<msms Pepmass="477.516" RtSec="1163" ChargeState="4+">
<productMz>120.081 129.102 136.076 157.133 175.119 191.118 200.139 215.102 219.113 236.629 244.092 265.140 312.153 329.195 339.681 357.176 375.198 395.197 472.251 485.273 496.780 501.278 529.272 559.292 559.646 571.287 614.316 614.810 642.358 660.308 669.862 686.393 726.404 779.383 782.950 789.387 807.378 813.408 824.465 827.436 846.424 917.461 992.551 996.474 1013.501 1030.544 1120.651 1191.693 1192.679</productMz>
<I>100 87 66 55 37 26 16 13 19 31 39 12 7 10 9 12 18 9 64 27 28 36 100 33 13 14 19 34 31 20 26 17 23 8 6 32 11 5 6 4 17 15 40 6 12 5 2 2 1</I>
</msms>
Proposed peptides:
1. VDQIIM(+15.99)AKPAGGPKPPSGK - good
Share of listed intensity explained: 21%
Backbone bonds with an ion: 9 of 18
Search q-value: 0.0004
Protein's organism: Homo sapiens
Assignments:
y1-H2O 129.102
y11 992.551
y11++ 496.780
y5 485.273
y14++ 669.862
y15++ 726.404
b2 215.102
y9 824.465
y16++ 782.950
y13 1191.693
y12 1120.651

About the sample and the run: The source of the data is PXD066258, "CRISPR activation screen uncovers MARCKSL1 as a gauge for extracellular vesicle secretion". Organism of origin: Homo sapiens. Digestion was done with trypsin. Acquired with HCD fragmentation.